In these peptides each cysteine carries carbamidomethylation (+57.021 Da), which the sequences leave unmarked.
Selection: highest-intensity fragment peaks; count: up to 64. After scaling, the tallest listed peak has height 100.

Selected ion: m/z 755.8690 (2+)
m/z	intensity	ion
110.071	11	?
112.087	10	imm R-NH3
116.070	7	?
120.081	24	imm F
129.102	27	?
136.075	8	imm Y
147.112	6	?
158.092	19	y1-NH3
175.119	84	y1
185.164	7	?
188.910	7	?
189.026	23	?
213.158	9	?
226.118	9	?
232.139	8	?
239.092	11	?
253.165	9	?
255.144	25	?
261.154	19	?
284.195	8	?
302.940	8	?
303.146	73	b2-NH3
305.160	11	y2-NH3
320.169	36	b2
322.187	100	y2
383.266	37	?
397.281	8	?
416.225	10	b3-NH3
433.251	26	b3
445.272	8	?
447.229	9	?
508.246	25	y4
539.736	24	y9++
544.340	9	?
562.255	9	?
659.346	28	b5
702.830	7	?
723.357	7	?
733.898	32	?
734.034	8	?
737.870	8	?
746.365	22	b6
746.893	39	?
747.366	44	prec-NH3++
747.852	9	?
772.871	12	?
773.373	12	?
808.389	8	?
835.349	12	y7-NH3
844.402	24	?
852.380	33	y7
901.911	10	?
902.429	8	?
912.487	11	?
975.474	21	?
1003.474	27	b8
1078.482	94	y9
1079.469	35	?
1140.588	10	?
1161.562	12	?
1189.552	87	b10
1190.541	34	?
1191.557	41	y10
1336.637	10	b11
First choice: YRIPESQEGEFR - confident
Mods: none | Formula: C66H99N19O22 | Calculated mass: 1509.7212 Da | Precursor mass error: +1.5 ppm | Intensity explained: 59% | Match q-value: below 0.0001 | Order taken from the database: Y1-R2, P4-E5, Q7-E8, G9-E10

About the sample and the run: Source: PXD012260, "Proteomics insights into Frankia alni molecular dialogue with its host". Sample origin: Frankia alni ACN14a. Experimental condition: strain: ACN14a. The protease used was trypsin. MS used: Q Exactive.